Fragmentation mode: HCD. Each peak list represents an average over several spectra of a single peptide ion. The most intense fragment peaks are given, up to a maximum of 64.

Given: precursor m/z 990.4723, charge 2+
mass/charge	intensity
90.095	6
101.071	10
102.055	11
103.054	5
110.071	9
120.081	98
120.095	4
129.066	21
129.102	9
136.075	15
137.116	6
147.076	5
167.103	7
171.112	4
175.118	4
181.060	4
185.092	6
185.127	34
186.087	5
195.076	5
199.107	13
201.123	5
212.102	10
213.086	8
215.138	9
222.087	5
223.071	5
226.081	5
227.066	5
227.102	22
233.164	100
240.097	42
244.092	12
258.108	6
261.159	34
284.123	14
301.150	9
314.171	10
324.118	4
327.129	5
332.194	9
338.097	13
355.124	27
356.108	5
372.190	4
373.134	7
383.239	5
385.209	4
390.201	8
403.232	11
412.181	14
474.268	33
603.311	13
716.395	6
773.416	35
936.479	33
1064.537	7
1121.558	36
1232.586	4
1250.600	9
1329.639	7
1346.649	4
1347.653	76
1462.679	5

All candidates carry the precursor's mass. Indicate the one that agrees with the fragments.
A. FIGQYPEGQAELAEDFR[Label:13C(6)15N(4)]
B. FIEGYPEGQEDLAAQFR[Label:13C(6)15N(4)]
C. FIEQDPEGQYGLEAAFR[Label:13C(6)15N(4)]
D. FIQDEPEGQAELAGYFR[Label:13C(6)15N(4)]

FIEQDPEGQYGLEAAFR[Label:13C(6)15N(4)], candidate C. Counting the matched b and y ions gives 3 for A, 4 for B, 15 for C and 8 for D.

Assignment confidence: 0.99
Labelled peaks: 101.071 [Q immonium], 102.055 [E immonium], 120.081 [F immonium], 136.075 [Y immonium], 171.112 [int GL], 185.092 [int DP-CO], 185.127 [y1], 186.087 [int GQ], 199.107 [int PE-CO], 213.086 [int DP], 227.102 [int PE], 233.164 [a2], 240.097 [int EQ-H2O], 244.092 [int QD], 258.108 [int EQ], 261.159 [b2], 284.123 [int PEG], 314.171 [int LEA], 332.194 [y2], 355.124 [int EQD-H2O], 372.190 [b3-H2O], 373.134 [int EQD], 385.209 [int LEAA], 390.201 [b3], 403.232 [y3], 412.181 [int PEGQ], 474.268 [y4], 603.311 [y5], 716.395 [y6], 773.416 [y7], 936.479 [y8], 1064.537 [y9], 1121.558 [y10], 1232.586 [y11-H2O], 1250.600 [y11], 1329.639 [y12-H2O], 1347.653 [y12], 1462.679 [y13]